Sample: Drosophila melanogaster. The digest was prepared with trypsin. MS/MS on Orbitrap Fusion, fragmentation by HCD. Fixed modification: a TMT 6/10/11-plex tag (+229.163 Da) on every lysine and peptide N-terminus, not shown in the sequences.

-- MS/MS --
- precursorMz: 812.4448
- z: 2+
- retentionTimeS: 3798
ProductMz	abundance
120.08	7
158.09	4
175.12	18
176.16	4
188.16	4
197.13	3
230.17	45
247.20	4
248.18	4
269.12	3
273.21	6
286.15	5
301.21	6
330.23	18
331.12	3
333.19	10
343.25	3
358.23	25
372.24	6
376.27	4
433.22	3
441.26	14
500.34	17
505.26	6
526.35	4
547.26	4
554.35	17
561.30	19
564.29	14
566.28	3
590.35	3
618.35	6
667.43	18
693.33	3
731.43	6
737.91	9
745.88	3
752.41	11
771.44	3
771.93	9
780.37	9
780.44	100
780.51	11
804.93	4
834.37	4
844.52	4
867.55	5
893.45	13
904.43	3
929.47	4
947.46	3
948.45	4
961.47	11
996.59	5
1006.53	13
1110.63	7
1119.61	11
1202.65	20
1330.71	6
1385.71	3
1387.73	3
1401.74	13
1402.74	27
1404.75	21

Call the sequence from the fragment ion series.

Neutral mass 1622.875 Da (precursor m/z 812.4448, 2+).

y ladder (C-terminus first), start = water + proton (19.018):
y1 175.12: +156.10 = R
y? 564.29: +389.17 = residues not identified by this step
y? 693.33: +129.04 = E
y? 780.37: +87.04 = S
y? 893.45: +113.08 = L/I
y? 1006.53: +113.08 = L/I
y? 1119.61: +113.08 = L/I
Last y ion to MH+: 504.27 = a mass that would fit F + Q, or M(+15.99) + Q, after taking off the terminal +229.16

b series, N-terminal residue first, counted from a proton (1.007):
b1 358.23: +357.22 = Q with the terminal +229.16
b2 505.26: +147.03 = M(+15.99)
b3 618.35: +113.09 = L/I
b4 731.43: +113.08 = L/I
b5 844.52: +113.09 = L/I

These singly charged ions give only part of the sequence: QM(+15.99)LLLSE<389.17>R. L = Leu or Ile.

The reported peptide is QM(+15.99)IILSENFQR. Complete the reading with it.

- NFQ: calculated 389.170, observed 389.17
The peptide's calculated mass is 1622.865 Da.

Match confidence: 90%
Annotation:
- precursor-CH4SO^2, 780.44
- intact tag, 230.17
- b_1, 358.23
- y_10-CH4SO, 1202.65
- y_1, 175.12
- a_1, 330.23
- b_4-CH4SO, 667.43
- b_3-CH4SO, 554.35
- y_4, 564.29
- b_2-CH4SO, 441.26
- y_8, 1006.53
- y_7, 893.45
- y_9, 1119.61
- b_5-CH4SO, 780.51
- y_6, 780.37
- imm(F), 120.08
- b_8-CH4SO, 1110.63
- b_3, 618.35
- b_2, 505.26
- b_4, 731.43
- y_2-NH3, 286.15
- b_6-CH4SO, 867.55
- b_7-CH4SO, 996.59
- y_1-NH3, 158.09
- y_4-NH3, 547.26
- b_5, 844.52
- y_5, 693.33
- a_3, 590.35
- y_3-NH3, 433.22
- internal-SEN, 331.12